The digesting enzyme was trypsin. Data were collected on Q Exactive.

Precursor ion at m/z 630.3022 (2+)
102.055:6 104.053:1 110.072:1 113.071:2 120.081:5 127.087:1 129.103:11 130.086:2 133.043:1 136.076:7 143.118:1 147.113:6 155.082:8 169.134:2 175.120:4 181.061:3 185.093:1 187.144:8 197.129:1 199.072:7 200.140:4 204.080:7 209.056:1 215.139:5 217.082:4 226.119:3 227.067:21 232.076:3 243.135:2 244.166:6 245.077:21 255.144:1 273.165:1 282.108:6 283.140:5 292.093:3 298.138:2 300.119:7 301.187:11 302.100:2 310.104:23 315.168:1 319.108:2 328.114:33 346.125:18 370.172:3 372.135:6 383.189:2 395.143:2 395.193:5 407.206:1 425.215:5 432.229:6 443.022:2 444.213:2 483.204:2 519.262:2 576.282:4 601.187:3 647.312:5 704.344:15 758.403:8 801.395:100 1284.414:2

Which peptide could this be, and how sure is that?
EDTIPGAGSMGPK
Estimated probability: 99%

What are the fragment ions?
a1 = 102.055, Imm-M = 104.053, PG-CO internal = 127.087, y1-H2O = 129.103, y1-NH3 = 130.086, y1 = 147.113, PG internal = 155.082, TI-CO internal = 187.144, TI-H2O internal = 197.129, TI internal = 215.139, a2 = 217.082, PGA internal = 226.119, b2-H2O = 227.067, y2 = 244.166, b2 = 245.077, PGAG internal = 283.140, y3 = 301.187, b3-H2O = 328.114, b3 = 346.125, PGAGS internal = 370.172, y4 = 432.229, y5 = 519.262, y6 = 576.282, y8 = 704.344, y9 = 801.395

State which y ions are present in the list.
y1, y2, y3, y4, y5, y6, y8 and y9.

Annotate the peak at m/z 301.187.
At m/z 301.187: y3, corresponding to the last 3 residues (GPK), charge 1+.